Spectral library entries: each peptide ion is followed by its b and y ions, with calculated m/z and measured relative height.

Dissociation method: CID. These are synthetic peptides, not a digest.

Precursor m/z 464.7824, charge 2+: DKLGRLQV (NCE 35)
```
* 244.129[16] b2
* 246.145[1] y2
* 258.169[1] y4++
* 285.672[1] b5++
* 286.679[1] y5++
* 342.214[1] b6++
* 343.221[1] y6++
* 357.213[19] b3
* 359.229[1] y3
* 406.243[24] b7++
* 407.269[71] y7++
* 414.235[2] b4
* 515.330[3] y4
* 570.336[4] b5
* 572.352[82] y5
* 683.420[4] b6
* 685.436[100] y6
* 811.478[2] b7
* 813.531[1] y7
```

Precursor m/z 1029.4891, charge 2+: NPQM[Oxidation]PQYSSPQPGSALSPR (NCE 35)
```
* 340.162[5] b3
* 359.204[10] y3
* 472.288[4] y4
* 487.197[22] b4
* 505.275[1] y10++
* 543.325[9] y5
* 584.250[1] b5
* 592.307[1] y12++
* 630.357[4] y6
* 687.378[3] y7
* 712.308[6] b6
* 784.431[88] y8
* 786.394[22] y15++
* 859.912[13] y16++
* 875.372[13] b7
* 912.490[4] y9
* 923.941[34] y17++
* 962.404[14] b8
* 972.468[69] y18++
* 1009.543[60] y10
* 1049.436[14] b9
* 1096.575[36] y11
* 1146.488[1] b10
* 1183.607[39] y12
* 1274.547[26] b11
* 1346.670[17] y13
* 1371.600[1] b12
* 1428.621[2] b13
* 1474.729[2] y14
* 1515.653[2] b14
* 1571.781[100] y15
* 1586.690[3] b15
* 1699.774[9] b16
* 1718.817[17] y16
* 1786.807[6] b17
* 1846.875[1] y17
```

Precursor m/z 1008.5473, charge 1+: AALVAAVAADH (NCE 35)
```
* 342.141[6] y3
* 355.234[8] b4
* 413.178[40] y4
* 426.271[28] b5
* 497.308[100] b6
* 512.246[28] y5
* 583.283[25] y6
* 596.377[86] b7
* 654.321[30] y7
* 667.414[94] b8
* 738.451[56] b9
* 753.389[14] y8
* 853.478[33] b10
* 866.473[14] y9
* 937.510[1] y10
```